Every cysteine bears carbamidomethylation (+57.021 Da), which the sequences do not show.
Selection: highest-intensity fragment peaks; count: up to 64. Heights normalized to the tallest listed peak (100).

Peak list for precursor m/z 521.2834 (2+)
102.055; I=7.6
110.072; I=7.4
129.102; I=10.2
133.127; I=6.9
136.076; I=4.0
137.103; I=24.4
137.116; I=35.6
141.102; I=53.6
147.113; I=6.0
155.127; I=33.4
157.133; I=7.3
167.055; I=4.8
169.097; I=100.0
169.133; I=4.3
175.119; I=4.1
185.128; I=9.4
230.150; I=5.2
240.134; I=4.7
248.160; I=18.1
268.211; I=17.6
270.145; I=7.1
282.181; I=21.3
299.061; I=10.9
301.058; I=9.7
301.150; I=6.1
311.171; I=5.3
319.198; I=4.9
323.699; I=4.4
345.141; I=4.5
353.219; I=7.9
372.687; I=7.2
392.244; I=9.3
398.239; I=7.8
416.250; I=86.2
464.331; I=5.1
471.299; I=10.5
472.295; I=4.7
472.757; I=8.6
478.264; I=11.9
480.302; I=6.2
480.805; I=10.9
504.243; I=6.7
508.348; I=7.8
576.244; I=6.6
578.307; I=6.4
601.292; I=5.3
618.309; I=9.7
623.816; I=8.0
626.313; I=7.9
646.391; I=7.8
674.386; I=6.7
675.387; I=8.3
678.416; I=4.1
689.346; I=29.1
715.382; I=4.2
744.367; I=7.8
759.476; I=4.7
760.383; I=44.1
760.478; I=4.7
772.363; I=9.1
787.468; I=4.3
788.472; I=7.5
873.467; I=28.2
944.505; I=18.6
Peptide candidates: {"PAIAASDPATK": "99%"}
Molecular formula: C45H76N12O16; Calculated mass: 1040.5502 Da; Mass error: +1.9 ppm; Bonds covered: 9 of 10; From protein: A-kinase anchor protein 12 (AKAP12, Q02952); Location: 44-54; Stretches of unproven order: S6-D7
Fragment ions: y1 at 147.11; y2 at 248.16; y3 at 319.20; y4 at 416.25; y6 at 618.31; y7 at 689.35; y8 at 760.38; y9 at 873.47; y10 at 944.51; y10^2 at 472.76; b2 at 169.10; b3 at 282.18; b4 at 353.22; b7 at 626.31; y1-18 at 129.10; y2-18 at 230.15; y4-18 at 398.24; a2 at 141.10; int. AI-28 at 157.13; int. AI at 185.13; int. PAT at 270.15; int. AASD at 345.14

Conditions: The sample under study is from Homo sapiens. Conditions of this sample: strain: HCT116; material: cells; medium: SILAC RPMI 1640 with dialysed fetal bovine serum; extract: TiO2 phosphopeptide enrichment; method: triple SILAC, Q Exactive DDA Top10 phosphoproteome. Which fragmentation method? HCD.